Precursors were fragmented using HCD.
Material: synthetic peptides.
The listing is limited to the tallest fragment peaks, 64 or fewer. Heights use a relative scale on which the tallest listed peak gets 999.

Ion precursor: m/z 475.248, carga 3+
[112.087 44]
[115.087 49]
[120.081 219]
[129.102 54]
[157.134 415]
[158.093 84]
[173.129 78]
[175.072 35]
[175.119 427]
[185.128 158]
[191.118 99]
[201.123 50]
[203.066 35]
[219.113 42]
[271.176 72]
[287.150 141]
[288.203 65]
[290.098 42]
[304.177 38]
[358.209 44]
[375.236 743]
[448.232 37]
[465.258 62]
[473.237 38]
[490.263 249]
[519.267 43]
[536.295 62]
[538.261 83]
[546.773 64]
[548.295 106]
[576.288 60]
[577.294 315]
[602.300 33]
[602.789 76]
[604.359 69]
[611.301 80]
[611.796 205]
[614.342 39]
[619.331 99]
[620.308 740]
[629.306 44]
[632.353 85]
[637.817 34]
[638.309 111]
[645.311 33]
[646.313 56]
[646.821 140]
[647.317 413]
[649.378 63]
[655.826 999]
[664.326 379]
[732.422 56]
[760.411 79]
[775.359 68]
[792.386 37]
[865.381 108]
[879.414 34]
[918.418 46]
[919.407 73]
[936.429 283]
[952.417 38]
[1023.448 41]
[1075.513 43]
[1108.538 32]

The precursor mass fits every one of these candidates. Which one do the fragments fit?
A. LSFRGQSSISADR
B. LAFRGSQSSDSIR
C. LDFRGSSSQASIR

LAFRGSQSSDSIR, choice B. Counting the matched b and y ions gives 3 for A, 14 for B and 4 for C.

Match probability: 99%
What each peak is:
655.826 → y12^2
375.236 → y3
620.308 → y11^2
175.119 → y1
157.134 → a2
647.317 → y12-NH3^2
664.326 → y6
577.294 → y5
490.263 → y4
120.081 → Imm-F
611.796 → y11-NH3^2
185.128 → b2
646.821 → y12-H2O^2
191.118 → int(AF-CO)
632.353 → b6
158.093 → y1-NH3
538.261 → y10-NH3^2
611.301 → y11-H2O^2
760.411 → b7
173.129 → int(SI-CO)
919.407 → y9-NH3
271.176 → y2-NH3
604.359 → a6
775.359 → y7-NH3
288.203 → y2
546.773 → y10^2
646.313 → y6-H2O
201.123 → int(SI)
112.087 → Imm-R-NH3
358.209 → y3-NH3
1075.513 → y10-NH3
290.098 → int(SSD)
219.113 → int(AF)
614.342 → b6-H2O
304.177 → int(FR)
473.237 → y4-NH3
792.386 → y7
448.232 → int(FRGS)
203.066 → int(SD)
175.072 → int(SS)
879.414 → y8